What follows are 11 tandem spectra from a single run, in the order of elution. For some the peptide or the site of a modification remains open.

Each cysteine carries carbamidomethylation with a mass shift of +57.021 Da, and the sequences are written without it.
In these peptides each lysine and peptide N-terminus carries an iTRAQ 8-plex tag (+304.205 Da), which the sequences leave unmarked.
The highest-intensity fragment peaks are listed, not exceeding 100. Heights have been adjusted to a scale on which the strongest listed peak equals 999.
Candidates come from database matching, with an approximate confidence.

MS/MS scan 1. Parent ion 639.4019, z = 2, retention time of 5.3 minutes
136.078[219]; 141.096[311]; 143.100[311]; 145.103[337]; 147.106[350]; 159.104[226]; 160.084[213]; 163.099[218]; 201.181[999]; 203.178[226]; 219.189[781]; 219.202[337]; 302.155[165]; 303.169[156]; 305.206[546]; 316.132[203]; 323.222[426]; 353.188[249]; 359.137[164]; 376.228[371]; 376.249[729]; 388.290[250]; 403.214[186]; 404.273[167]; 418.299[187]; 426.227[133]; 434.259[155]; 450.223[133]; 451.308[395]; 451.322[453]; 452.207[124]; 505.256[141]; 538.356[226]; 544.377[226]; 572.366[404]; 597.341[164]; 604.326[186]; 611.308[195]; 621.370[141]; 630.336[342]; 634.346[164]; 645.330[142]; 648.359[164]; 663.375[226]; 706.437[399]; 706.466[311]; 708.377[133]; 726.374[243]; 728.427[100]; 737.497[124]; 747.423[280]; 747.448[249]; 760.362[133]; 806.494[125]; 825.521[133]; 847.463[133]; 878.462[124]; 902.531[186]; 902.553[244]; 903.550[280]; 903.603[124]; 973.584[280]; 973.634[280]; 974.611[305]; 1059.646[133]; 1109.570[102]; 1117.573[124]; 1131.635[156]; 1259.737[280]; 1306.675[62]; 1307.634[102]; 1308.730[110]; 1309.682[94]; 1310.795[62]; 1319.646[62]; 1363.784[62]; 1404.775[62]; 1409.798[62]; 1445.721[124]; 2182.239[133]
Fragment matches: y1 +K (451.322); y2 +S (538.356); y4 +PA (706.437); y6 +PV (902.553); b1 +A (376.249); b3 +PV (572.366); a3 (544.377); y6 isotope (903.550)
Proposed peptides: {"APVPASK": "40%"}

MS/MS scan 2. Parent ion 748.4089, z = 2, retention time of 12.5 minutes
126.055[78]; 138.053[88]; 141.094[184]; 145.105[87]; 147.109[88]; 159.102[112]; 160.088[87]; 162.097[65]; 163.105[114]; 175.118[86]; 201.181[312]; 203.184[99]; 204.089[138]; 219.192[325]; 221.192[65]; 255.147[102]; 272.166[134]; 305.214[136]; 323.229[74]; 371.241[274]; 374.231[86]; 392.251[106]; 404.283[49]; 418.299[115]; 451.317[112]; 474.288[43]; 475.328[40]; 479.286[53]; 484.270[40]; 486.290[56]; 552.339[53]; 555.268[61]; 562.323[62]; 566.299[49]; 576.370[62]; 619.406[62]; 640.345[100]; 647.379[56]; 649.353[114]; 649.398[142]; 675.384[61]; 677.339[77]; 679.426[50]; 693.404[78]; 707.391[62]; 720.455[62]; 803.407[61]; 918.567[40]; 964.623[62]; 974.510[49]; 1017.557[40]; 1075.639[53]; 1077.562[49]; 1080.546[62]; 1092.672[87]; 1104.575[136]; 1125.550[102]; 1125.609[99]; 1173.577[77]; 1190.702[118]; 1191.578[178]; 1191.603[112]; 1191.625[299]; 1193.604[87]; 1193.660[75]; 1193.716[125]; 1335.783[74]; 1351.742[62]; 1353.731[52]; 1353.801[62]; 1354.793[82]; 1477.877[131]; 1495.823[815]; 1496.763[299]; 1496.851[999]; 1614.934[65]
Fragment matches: y1 +R (175.118); y3 +VP (371.241); y6 +GPD (640.345); y7 +Y (803.407); y10 +STL (1104.575); b1 +S (392.251); b2 +S (479.286); b4 +TL (693.404); y2-NH3 (255.147); y5-NH3 (566.299); b3-H2O (562.323); a3 (552.339); whole tag (305.214)
Proposed peptides: {"SSTLYGPDVPR": "85%"}
Calculated monoisotopic mass: 1494.7985 Da
Explained intensity: 14%
Protein match: alpha-glucosidase (Ahy_A04g020647, A0A445DIF6)
Organism: Arachis hypogaea
Order not fixed by the main ion series: T3-L4, G6-D8, V9-P10

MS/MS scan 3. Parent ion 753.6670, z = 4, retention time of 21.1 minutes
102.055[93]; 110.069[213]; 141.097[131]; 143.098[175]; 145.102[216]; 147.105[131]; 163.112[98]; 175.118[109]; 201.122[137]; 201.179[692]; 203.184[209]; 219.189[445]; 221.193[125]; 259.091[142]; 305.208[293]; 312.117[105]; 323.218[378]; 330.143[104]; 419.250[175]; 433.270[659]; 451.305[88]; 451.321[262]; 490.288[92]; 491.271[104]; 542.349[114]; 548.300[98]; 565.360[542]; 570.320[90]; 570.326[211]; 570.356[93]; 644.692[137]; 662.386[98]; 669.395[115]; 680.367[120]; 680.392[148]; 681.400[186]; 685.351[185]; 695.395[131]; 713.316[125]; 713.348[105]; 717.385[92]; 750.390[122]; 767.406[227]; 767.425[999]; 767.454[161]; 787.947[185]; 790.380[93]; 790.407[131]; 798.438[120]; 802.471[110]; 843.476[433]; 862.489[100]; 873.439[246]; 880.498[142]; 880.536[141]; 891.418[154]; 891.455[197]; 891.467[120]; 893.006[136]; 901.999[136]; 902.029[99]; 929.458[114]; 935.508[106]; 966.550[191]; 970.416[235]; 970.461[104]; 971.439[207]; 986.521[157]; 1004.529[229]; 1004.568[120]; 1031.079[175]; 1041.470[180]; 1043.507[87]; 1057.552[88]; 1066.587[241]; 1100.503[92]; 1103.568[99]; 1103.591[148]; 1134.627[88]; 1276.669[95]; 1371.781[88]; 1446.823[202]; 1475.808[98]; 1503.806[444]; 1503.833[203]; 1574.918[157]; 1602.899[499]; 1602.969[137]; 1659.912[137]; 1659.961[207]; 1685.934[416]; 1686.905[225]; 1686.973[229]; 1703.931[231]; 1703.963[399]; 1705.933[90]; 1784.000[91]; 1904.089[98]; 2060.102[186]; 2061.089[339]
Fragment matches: nothing assigned
Proposed peptides: unidentified

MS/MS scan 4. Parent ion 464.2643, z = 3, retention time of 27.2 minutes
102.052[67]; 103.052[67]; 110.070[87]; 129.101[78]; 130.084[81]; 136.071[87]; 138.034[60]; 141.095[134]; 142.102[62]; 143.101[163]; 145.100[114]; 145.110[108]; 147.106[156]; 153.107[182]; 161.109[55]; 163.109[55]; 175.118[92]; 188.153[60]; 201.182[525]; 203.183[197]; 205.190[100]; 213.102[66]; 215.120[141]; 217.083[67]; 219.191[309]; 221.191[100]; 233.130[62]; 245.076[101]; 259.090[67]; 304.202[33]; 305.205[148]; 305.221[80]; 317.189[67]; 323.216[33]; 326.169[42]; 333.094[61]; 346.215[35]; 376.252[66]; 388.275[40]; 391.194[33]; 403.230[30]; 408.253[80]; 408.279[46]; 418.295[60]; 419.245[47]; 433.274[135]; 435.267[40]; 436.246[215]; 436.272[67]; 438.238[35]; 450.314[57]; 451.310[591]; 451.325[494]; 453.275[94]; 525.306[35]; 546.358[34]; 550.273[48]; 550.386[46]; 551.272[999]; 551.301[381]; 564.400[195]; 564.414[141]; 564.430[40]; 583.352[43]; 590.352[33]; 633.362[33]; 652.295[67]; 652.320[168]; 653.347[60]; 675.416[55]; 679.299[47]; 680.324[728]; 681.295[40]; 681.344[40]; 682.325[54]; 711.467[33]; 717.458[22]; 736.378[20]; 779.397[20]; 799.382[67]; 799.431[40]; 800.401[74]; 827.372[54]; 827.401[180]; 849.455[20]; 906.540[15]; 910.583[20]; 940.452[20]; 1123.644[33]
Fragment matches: nothing assigned
Proposed peptides: not identified

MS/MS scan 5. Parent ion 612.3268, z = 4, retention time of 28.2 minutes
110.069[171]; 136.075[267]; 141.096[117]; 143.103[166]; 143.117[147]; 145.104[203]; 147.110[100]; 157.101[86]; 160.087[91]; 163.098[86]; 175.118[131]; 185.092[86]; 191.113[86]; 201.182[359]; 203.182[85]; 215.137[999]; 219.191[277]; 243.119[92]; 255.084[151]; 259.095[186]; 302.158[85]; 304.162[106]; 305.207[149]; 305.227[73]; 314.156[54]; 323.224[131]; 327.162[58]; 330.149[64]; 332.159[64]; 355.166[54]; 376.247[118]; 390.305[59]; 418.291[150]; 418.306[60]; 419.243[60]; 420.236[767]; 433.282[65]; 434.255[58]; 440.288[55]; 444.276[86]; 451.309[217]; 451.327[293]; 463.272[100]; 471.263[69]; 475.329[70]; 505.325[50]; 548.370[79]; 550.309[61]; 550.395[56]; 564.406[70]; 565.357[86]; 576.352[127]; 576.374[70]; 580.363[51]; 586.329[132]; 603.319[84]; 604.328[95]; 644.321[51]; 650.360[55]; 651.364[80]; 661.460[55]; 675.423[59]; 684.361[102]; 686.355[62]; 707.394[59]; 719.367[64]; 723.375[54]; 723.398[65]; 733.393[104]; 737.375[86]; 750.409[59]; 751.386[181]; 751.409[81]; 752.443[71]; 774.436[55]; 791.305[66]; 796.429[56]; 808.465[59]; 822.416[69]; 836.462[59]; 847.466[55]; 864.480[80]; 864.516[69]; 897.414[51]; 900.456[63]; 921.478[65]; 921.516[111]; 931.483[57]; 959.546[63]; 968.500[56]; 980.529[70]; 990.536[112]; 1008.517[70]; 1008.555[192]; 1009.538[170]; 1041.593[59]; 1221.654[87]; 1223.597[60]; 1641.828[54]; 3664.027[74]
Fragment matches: nothing assigned
Proposed peptides: not identified

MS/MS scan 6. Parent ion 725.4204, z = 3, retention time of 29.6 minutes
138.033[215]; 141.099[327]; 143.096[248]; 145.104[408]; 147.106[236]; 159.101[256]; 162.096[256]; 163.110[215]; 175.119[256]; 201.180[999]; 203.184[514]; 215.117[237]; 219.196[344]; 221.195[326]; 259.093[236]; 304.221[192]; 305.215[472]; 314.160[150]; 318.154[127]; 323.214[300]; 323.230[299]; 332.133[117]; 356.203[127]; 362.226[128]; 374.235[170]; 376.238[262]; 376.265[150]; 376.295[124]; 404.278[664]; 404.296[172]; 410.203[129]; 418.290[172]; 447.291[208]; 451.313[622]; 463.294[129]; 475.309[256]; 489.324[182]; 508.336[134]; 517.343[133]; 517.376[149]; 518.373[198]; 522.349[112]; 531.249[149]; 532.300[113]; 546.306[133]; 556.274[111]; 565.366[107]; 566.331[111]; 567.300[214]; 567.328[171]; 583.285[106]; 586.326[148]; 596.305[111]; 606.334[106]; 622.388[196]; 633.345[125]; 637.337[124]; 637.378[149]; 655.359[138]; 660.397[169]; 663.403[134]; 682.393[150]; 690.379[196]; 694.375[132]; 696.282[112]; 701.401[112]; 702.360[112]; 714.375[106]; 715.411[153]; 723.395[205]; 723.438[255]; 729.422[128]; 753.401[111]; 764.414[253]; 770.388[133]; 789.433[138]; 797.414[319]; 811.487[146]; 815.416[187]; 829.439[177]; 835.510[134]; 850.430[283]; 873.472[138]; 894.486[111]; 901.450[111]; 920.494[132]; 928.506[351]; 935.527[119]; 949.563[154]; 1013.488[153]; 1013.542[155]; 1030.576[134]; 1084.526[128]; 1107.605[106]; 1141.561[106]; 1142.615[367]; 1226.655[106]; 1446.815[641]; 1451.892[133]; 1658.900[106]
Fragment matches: y1 +K (451.313); y2 +G (508.336); y3 +G (565.366); y7 (949.563); y11++ (723.395); y13++ +PD (829.439); b1 +V (404.278); y5-H2O++ (374.235); y9-H2O++ (637.378)
Proposed peptides: {"VIPDPGRWPSSLGGK": "50%"}

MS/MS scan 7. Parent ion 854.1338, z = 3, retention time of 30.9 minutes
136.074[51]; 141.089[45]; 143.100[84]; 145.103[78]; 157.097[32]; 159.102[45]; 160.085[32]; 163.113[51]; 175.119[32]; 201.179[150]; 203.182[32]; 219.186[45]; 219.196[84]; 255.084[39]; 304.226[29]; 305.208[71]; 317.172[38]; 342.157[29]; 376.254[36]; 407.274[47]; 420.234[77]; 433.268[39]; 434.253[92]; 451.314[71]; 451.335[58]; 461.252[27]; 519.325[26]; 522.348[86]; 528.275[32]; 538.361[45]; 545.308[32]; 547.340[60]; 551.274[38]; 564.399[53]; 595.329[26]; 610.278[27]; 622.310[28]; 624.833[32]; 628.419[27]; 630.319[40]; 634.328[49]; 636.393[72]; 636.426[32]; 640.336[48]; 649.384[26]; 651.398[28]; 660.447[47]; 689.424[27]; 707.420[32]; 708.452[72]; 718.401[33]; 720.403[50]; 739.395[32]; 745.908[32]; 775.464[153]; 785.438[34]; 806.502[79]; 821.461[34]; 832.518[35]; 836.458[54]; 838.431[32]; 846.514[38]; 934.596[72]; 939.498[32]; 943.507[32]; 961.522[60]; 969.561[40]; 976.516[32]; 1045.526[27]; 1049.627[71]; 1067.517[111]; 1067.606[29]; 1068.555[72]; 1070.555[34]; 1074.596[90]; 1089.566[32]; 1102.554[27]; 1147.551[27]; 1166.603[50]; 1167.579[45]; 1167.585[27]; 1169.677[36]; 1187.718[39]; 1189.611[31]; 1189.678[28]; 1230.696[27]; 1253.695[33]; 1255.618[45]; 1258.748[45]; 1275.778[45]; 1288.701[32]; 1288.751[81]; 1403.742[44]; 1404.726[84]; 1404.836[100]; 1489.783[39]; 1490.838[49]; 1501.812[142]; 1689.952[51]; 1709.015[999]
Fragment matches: nothing assigned
Proposed peptides: not identified

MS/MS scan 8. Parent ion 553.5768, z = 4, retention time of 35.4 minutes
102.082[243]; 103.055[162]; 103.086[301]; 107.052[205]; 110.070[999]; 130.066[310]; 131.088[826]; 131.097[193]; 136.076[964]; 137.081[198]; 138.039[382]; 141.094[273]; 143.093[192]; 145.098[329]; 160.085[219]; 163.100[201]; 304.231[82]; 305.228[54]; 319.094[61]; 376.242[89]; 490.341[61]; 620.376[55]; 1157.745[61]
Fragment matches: nothing assigned
Proposed peptides: not identified

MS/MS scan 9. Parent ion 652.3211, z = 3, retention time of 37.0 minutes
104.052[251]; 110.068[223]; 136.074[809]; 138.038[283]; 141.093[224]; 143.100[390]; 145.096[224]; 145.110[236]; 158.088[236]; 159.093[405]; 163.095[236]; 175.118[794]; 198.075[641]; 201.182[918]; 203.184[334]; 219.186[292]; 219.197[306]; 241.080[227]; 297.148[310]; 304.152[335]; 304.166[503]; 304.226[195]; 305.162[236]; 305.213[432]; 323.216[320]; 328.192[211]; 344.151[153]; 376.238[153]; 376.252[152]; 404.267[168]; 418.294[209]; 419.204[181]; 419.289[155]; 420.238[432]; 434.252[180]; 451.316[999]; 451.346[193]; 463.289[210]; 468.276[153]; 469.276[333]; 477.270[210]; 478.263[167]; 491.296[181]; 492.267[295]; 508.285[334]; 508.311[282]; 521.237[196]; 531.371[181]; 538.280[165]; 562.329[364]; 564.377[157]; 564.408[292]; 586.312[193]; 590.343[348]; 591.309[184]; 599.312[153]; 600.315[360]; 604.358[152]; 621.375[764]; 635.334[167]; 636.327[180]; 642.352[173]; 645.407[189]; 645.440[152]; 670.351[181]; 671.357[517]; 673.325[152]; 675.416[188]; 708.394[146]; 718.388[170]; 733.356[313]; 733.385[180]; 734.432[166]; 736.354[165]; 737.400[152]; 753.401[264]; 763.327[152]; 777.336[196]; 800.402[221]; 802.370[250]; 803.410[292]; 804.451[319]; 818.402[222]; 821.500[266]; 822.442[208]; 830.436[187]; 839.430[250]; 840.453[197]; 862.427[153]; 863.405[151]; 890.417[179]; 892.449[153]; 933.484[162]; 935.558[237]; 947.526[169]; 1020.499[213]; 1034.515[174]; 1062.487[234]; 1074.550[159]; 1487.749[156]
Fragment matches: nothing assigned
Proposed peptides: none found

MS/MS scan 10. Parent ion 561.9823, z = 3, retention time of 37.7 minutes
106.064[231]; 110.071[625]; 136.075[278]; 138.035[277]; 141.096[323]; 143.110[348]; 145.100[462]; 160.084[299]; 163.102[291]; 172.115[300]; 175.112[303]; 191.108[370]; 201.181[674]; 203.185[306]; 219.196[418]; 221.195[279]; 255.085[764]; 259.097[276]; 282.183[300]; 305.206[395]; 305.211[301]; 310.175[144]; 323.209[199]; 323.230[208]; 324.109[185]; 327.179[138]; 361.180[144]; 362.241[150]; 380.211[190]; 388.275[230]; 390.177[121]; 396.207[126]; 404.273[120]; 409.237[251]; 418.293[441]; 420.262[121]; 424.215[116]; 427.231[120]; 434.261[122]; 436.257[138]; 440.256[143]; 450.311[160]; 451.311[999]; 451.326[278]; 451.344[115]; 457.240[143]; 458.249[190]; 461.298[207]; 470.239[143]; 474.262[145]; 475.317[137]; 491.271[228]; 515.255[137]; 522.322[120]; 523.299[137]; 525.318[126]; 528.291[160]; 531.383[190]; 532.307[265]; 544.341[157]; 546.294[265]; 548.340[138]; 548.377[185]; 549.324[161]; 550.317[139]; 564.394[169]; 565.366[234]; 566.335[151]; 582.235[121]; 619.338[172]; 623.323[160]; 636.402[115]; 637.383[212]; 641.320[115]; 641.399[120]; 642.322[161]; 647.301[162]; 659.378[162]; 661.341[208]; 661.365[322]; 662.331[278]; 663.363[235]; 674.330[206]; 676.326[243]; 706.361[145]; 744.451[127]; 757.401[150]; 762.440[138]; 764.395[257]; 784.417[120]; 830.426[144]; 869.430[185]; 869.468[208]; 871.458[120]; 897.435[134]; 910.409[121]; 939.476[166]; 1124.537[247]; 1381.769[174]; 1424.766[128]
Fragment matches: y1 +K (451.311); y2 +D (566.335); y3 +A (637.383); b1 +L (418.293); b2 +I (531.383); y2-H2O (548.340); y2-NH3 (549.324); b5-H2O (871.458); whole tag (305.211)
Proposed peptides: {"LINDEGTADK": "20%", "LLNDEGTADK": "20%"}
Leucine and isoleucine cannot be told apart here.

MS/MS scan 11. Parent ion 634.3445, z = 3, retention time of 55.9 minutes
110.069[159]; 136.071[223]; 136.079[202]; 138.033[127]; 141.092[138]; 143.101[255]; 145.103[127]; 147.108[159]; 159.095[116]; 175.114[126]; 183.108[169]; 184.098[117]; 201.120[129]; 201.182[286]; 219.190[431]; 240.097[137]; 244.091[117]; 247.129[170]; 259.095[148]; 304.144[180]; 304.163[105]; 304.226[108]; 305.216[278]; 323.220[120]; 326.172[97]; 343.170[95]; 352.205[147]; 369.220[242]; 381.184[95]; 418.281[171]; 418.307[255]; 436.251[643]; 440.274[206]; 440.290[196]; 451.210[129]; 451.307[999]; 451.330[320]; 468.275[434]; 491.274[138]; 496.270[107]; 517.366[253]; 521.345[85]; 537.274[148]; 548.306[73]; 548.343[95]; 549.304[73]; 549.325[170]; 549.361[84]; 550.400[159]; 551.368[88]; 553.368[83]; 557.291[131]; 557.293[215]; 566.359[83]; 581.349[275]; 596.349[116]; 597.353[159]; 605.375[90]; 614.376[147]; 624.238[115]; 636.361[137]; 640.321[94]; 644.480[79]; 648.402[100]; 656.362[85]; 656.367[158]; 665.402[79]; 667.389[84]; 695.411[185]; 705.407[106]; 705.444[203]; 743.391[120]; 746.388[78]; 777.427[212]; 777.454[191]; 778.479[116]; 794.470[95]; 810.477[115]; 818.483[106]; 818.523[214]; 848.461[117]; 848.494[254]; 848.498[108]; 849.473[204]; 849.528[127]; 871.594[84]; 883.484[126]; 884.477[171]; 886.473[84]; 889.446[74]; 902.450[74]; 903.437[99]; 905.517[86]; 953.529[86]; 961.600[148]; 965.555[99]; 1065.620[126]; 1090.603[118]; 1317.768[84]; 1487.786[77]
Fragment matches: nothing assigned
Proposed peptides: not identified

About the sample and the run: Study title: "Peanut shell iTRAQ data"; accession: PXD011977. organism=Arachis hypogaea. Recorded for this sample: run type: fraction series; material: shell; extract: high-pH reversed-phase peptide fraction; itraq channels: mixed treatment conditions. The protease here was trypsin. The experiment used TripleTOF 5600 as its mass spectrometer.